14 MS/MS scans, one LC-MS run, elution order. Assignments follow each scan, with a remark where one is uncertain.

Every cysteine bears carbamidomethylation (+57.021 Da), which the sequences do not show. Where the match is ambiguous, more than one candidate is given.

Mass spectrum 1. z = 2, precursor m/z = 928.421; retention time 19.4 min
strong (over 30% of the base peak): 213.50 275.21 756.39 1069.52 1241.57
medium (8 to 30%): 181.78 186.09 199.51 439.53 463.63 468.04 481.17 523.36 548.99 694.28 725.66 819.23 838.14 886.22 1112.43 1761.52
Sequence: NADTNVGDTPDHTQDKK, good, 90%
Modified residues: none | Formula: C74H118N24O32 | Explained intensity: 31% | Source protein: ATP-dependent RNA helicase DOB1 (MTR4, P47047) | Precursor neutral mass: 1854.827 Da
Fragment ions: 275.21 y2 | 756.39 y6 | 1069.52 y9 | 1241.57 y11 | 186.09 b2 | 694.28 int PDHTQD

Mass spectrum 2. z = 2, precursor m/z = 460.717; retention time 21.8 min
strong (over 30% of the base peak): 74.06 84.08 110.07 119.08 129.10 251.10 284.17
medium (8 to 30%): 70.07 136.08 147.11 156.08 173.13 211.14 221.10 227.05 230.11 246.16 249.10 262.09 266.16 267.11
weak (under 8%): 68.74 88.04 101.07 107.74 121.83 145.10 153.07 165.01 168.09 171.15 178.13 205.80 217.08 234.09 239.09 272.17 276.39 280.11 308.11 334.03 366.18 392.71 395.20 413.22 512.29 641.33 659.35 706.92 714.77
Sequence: TCFVEHK, firm, 99%
Modified residues: only the fixed ones | Formula: C40H61N11O12S | Explained intensity: 49% | Source protein: [NU+] prion formation protein 1 (NEW1, Q08972) | Precursor neutral mass: 919.419 Da
Fragment ions: 147.11 y1 | 284.17 y2 | 413.22 y3 | 512.29 y4 | 659.35 y5 | 262.09 b2 | 129.10 y1-H2O | 266.16 y2-H2O | 395.20 y3-H2O | 641.33 y5-H2O | 74.06 a1 | 234.09 a2 | 366.18 int VEH | 84.08 imm. K-NH3 | 110.07 imm. H

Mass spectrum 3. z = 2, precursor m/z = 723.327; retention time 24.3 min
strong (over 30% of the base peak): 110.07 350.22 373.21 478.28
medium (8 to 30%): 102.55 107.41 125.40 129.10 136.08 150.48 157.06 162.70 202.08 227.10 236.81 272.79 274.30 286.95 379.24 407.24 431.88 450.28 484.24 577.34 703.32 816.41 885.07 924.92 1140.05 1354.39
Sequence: NSGNQELSNEPEK, good, 90%
Modified residues: none | Formula: C57H92N18O26 | Explained intensity: 25% | Source protein: Ribosomal RNA-processing protein 15 (RRP15, Q06511) | Precursor neutral mass: 1444.639 Da
Fragment ions: 373.21 y3 | 703.32 y6 | 816.41 y7 | 202.08 b2 | 129.10 y1-H2O | 484.24 y4-H2O

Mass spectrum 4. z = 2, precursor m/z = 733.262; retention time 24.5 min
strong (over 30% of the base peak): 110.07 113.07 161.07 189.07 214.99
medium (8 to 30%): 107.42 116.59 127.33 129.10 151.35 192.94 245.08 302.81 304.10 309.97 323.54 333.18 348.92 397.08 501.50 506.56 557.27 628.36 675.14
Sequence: GMDEMDDDSHEGK, good, 90%
Modified residues: none | Formula: C55H84N16O27S2 | Explained intensity: 39% | Source protein: RNA polymerase II-associated protein 1 (PAF1, P38351) | Precursor neutral mass: 1464.509 Da
Fragment ions: 333.18 y3 | 557.27 y5 | 189.07 b2 | 304.10 b3 | 129.10 y1-H2O | 161.07 a2 | 110.07 imm. H

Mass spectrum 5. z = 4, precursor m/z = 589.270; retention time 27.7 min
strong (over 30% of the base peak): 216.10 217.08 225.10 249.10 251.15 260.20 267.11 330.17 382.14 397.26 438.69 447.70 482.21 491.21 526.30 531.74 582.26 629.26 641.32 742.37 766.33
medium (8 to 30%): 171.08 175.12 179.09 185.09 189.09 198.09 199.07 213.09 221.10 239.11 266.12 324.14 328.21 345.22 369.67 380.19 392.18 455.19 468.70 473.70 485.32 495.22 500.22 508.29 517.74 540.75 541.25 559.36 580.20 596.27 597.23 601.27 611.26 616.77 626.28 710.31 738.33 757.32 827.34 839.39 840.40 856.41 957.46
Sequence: HSFQEHQSVTSETNTDEHIK, firm, 99%
Modified residues: none | Formula: C98H148N30O38 | Explained intensity: 69% | Source protein: rRNA-processing protein EBP2 (EBP2, P36049) | Precursor neutral mass: 2353.051 Da
Fragment ions: 260.20 y2 | 397.26 y3 | 526.30 y4 | 641.32 y5 | 742.37 y6 | 856.41 y7 | 957.46 y8 | 225.10 b2 | 500.22 b4 | 629.26 b5 | 766.33 b6 | 447.70 b7(2+) | 491.21 b8(2+) | 540.75 b9(2+) | 508.29 y4-H2O | 839.39 y7-NH3 | 611.26 b5-H2O | 438.69 b7-H2O(2+) | 531.74 b9-H2O(2+) | 582.26 b10-H2O(2+) | 601.27 a5 | 738.33 a6 | 171.08 int TS-H2O | 189.09 int TS | 198.09 int QS-H2O | 199.07 int SE-H2O | 216.10 int QS | 217.08 int SE | 239.11 int EH-CO | 249.10 int EH-H2O | 251.15 int HI | 266.12 int HQ | 267.11 int EH | 380.19 int EHI | 382.14 int DEH | 495.22 int DEHI | 541.25 b9(2+) iso1

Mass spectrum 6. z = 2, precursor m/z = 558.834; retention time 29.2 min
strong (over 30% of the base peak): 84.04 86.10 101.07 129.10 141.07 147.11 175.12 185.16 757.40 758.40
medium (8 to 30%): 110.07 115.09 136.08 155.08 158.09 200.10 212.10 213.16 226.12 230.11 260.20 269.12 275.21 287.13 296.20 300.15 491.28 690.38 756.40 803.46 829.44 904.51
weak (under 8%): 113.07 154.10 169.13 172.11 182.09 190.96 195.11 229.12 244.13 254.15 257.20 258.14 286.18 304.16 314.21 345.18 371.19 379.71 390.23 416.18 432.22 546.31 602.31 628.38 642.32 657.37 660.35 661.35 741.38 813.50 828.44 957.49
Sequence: LVTLAQTDKK, firm, 99%
Modified residues: none | Formula: C49H89N13O16 | Explained intensity: 50% | Source protein: Ribosome assembly factor MRT4 (MRT4, P33201) | Precursor neutral mass: 1115.653 Da
Fragment ions: 147.11 y1 | 275.21 y2 | 390.23 y3 | 491.28 y4 | 690.38 y6 | 803.46 y7 | 904.51 y8 | 213.16 b2 | 314.21 b3 | 129.10 y1-H2O | 257.20 y2-H2O | 602.31 y5-NH3 | 296.20 b3-H2O | 185.16 a2 | 286.18 int TLA | 345.18 int TDK | 416.18 int AQTD | 84.04 imm. Q-NH3 | 86.10 imm. L/I | 101.07 imm. Q

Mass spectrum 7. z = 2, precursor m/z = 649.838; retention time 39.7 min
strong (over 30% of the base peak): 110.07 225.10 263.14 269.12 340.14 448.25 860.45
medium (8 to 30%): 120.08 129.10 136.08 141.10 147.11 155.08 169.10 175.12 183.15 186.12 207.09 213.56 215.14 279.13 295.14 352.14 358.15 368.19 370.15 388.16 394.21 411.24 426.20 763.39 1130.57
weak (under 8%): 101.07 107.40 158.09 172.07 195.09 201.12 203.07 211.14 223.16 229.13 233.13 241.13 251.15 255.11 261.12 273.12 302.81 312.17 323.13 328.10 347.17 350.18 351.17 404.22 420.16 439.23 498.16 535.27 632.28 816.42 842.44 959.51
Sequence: APGNVPLSDTTAR, firm, 99%
Modified residues: none | Formula: C54H91N17O20 | Explained intensity: 36% | Source protein: Elongator complex protein 4 (ELP4, Q02884) | Precursor neutral mass: 1297.661 Da
Fragment ions: 175.12 y1 | 448.25 y4 | 763.39 y7 | 860.45 y8 | 959.51 y9 | 1130.57 y11 | 169.10 b2 | 439.23 b5 | 158.09 y1-NH3 | 229.13 y2-NH3 | 842.44 y8-H2O | 323.13 b4-NH3 | 141.10 a2 | 411.24 a5 | 269.12 int PGN | 368.19 int PGNV

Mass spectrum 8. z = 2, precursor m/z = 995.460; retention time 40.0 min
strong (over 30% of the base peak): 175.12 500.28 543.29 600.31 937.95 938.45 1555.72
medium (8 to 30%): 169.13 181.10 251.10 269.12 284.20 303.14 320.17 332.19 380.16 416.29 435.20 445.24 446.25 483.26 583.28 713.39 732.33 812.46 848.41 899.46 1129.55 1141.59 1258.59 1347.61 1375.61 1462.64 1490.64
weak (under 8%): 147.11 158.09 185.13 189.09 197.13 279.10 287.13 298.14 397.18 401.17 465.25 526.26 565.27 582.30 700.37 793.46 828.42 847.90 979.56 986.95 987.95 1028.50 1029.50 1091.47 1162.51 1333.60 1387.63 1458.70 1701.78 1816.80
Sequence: QNFDNIEETGNRYPHR, good, 90%
Modified residues: none | Formula: C84H124N28O29 | Explained intensity: 12% | Source protein: Clustered mitochondria protein 1 (CLU1, Q03690) | Precursor neutral mass: 1988.905 Da
Fragment ions: 175.12 y1 | 899.46 y7 | 1129.55 y9 | 565.27 y9(2+) | 1258.59 y10 | 732.33 b6 | 1091.47 b9 | 158.09 y1-NH3 | 986.95 parent-NH3(2+)

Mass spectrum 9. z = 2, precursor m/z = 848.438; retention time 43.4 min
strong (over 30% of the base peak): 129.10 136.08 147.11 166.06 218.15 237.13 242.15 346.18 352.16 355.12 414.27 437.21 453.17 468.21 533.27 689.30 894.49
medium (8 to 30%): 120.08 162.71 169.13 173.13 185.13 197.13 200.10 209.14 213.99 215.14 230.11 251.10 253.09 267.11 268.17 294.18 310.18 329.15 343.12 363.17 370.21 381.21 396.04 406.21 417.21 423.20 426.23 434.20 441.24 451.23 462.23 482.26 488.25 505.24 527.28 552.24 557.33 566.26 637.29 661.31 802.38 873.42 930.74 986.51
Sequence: VHDAEHIAIVEATYK, firm, 98%
Modified residues: none | Formula: C76H118N20O24 | Explained intensity: 40% | Source protein: Phosphoribosylglycinamide formyltransferase (ADE8, P04161) | Precursor neutral mass: 1694.861 Da
Fragment ions: 147.11 y1 | 310.18 y2 | 482.26 y4 | 894.49 y8 | 237.13 b2 | 352.16 b3 | 423.20 b4 | 552.24 b5 | 689.30 b6 | 802.38 b7 | 873.42 b8 | 437.21 b8(2+) | 986.51 b9 | 129.10 y1-H2O | 209.14 a2 | 661.31 a6 | 451.23 int AEHI | 453.17 int HDAE | 136.08 imm. Y

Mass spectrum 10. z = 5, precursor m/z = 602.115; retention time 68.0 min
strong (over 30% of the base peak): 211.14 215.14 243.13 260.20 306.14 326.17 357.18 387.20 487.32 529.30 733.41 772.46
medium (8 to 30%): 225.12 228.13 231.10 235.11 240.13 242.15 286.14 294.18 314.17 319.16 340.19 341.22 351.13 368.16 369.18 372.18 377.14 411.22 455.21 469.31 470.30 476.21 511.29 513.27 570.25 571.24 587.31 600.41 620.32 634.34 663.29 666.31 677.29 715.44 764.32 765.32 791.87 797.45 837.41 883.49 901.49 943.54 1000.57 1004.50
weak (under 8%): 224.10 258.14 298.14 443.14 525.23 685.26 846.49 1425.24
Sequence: APLEDDDKKPDDDKIVPLTEGDIQVLK, good, 90%
Modified residues: none | Formula: C131H216N32O48 | Explained intensity: 21% | Source protein: 26S proteasome regulatory subunit 7 homolog (RPT1, P33299) | Precursor neutral mass: 3005.539 Da
Fragment ions: 260.20 y2 | 487.32 y4 | 600.41 y5 | 715.44 y6 | 772.46 y7 | 901.49 y8 | 411.22 b4 | 791.87 b14(2+) | 469.31 y4-H2O | 470.30 y4-NH3 | 883.49 y8-H2O

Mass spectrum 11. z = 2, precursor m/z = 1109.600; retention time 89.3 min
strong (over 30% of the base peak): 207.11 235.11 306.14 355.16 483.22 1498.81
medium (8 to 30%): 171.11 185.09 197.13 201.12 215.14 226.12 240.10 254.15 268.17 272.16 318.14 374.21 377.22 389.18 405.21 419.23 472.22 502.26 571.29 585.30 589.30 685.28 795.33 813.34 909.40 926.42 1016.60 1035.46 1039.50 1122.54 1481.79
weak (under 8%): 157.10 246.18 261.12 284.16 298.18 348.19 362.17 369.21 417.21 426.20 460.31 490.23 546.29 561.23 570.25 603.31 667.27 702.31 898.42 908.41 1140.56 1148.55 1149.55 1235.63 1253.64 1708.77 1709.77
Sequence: AYAVTTLPQEQSDQILTLVK, good, 90%
Modified residues: none | Formula: C99H164N24O33 | Explained intensity: 49% | Source protein: Protein SLA2 (SLA2, P33338) | Precursor neutral mass: 2217.185 Da
Fragment ions: 246.18 y2 | 460.31 y4 | 1016.60 y9 | 1498.81 y13 | 235.11 b2 | 306.14 b3 | 405.21 b4 | 1481.79 y13-NH3 | 589.30 b6-H2O | 207.11 a2 | 377.22 a4 | 254.15 int AVT-H2O | 272.16 int AVT | 355.16 int PQE | 483.22 int PQEQ | 570.25 int PQEQS | 685.28 int PQEQSD

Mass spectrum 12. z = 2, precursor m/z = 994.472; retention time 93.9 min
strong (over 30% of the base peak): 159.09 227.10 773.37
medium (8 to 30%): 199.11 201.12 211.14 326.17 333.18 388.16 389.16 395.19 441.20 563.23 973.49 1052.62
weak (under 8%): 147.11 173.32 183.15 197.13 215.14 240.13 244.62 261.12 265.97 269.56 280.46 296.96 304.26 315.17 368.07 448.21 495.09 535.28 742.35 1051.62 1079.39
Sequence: DIDENSDLLSIPIDDEGK, good, 90%
Modified residues: none | Formula: C83H134N20O36 | Explained intensity: 48% | Source protein: Protein MSN5 (MSN5, P52918) | Precursor neutral mass: 1986.929 Da
Fragment ions: 147.11 y1 | 333.18 y3 | 448.21 y4 | 563.23 y5 | 773.37 y7 | 973.49 y9 | 315.17 y3-H2O | 535.28 y10-NH3(2+) | 201.12 a2 | 183.15 int IP-CO | 211.14 int IP | 326.17 int PID | 441.20 int PIDD

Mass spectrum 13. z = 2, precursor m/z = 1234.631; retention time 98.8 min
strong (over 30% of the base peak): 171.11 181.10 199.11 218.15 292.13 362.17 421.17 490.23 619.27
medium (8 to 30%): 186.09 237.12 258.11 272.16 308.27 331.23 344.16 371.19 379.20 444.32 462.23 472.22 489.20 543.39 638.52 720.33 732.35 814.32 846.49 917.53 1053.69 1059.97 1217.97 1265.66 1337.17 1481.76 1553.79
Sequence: LAPTYQELADTYANATSDVLIAK, good, 90%
Modified residues: none | Formula: C110H174N26O38 | Explained intensity: 19% | Source protein: Protein disulfide-isomerase (PDI1, P17967) | Precursor neutral mass: 2467.247 Da
Fragment ions: 218.15 y2 | 331.23 y3 | 444.32 y4 | 543.39 y5 | 846.49 y8 | 917.53 y9 | 1265.66 y12 | 1481.76 y14

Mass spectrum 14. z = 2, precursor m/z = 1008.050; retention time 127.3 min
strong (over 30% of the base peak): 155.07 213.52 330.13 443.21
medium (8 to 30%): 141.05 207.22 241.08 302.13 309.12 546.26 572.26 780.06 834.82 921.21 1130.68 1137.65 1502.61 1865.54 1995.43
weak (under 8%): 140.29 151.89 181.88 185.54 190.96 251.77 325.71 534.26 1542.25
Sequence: [Acetyl]-TDALEQSVLALEGTVSVLK, tentative, 60%
Precursor neutral mass: 2014.085 Da
Fragment ions: 330.13 b3 | 443.21 b4 | 572.26 b5 | 241.08 b2-H2O | 302.13 a3

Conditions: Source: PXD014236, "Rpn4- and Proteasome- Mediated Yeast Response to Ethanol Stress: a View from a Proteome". Taxon: Saccharomyces cerevisiae. The sample: medium: YPD. The digestion used trypsin. The data come from Q Exactive HF.